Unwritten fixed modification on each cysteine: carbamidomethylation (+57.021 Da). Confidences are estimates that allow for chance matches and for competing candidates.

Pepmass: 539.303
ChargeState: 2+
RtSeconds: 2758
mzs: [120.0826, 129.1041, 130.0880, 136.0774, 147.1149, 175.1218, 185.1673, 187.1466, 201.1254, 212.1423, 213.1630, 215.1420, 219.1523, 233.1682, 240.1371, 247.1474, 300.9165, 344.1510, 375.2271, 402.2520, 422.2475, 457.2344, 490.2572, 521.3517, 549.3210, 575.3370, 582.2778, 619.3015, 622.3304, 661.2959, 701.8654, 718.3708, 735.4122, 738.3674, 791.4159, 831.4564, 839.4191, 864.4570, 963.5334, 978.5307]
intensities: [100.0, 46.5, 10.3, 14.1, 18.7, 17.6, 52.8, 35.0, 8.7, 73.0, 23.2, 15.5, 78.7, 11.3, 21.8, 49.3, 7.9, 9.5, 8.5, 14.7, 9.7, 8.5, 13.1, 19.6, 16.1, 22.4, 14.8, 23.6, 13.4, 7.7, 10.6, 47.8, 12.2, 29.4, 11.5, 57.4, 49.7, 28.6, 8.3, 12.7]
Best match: VFIVEDVEK
Assignment confidence: confident
Modified residues: none; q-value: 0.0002; Source protein: DNA polymerase III subunit delta (holB, A0AAW9K3R7); Residues: 113-121; Species: Carnobacterium maltaromaticum; Stretches of unproven order: V7-E8
Fragment ions: 120.08: imm. F; 129.10: y1-H2O; 130.09: y1-NH3; 147.11: y1; 219.15: a2; 247.15: b2; 344.15: int. VED; 375.23: y3; 457.23: int. IVED; 490.26: y4; 619.30: y5; 718.37: y6; 831.46: y7; 978.53: y8
Probably mixed in: IVELAEGFAK [z=2] - 213.16: b2; 422.25: y4; 622.33: y6; 735.41: y7; 864.46: y8; 963.53: y9

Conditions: Experimental condition: material: bacterial cells; medium: meat simulation medium; time: exponential growth phase. Protein digestion was performed with trypsin. MS/MS on Q Exactive HF-X, fragmentation by HCD.